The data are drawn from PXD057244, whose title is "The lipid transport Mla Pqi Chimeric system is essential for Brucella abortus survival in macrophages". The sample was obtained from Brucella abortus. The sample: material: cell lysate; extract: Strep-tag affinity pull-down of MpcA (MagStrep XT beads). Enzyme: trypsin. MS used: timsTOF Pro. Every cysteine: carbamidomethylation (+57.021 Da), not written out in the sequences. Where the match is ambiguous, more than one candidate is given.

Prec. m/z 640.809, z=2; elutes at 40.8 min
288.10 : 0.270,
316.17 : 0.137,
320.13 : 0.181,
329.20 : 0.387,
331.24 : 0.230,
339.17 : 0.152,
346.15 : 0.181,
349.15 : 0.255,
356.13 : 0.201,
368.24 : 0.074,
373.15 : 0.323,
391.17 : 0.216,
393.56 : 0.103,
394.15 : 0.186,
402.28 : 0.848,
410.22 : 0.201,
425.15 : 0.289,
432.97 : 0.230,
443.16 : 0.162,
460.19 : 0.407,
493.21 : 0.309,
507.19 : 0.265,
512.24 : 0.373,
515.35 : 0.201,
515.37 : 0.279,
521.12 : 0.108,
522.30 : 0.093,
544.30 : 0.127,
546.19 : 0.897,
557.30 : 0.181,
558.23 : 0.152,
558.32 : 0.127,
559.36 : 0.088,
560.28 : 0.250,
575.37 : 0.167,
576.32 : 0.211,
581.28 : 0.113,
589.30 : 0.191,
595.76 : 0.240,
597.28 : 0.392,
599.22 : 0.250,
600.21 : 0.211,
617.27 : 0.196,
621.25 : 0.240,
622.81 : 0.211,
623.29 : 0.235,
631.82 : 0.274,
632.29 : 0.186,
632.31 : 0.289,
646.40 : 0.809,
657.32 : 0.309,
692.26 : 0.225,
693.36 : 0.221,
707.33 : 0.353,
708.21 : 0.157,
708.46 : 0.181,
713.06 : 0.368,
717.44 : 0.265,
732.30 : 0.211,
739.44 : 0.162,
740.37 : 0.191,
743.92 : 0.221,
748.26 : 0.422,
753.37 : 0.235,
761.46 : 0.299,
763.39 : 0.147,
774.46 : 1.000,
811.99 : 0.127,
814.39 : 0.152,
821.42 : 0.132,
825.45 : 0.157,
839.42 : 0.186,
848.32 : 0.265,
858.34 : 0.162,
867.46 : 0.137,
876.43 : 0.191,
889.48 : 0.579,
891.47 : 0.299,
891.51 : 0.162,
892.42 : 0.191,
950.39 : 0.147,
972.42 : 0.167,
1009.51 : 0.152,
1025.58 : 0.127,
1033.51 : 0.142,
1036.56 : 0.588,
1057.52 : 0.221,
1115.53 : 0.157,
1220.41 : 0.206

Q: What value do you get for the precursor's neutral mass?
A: The value is 1279.603 Da, the product of (m/z − 1.00728) and 2.

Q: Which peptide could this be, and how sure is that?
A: EDFN(deam)GAMLALAK
Confidence: probable, 90%
Alternatives: none

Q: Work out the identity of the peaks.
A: 331.24 y3, 402.28 y4, 515.35 y5, 646.40 y6, 717.44 y7, 774.46 y8, 889.48 y9, 1036.56 y10, 950.39 b9, 546.19 b5-H2O, 748.26 b7-H2O, 632.31 parent-NH3^2, 320.13 int. FN(deam)G, 391.17 int. FN(deam)GA

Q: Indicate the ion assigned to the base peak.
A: The peak at m/z 774.46 is assigned to y8, which represents the last 8 residues (GAMLALAK), charge 1+.

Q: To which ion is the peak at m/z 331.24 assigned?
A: It is y3 at m/z 331.24: the last 3 residues (LAK), charge 1+.

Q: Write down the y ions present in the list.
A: y3, y4, y5, y6, y7, y8, y9 and y10.

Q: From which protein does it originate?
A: Glycine--tRNA ligase beta subunit (glyS, Q57EW1), residues 719 to 730.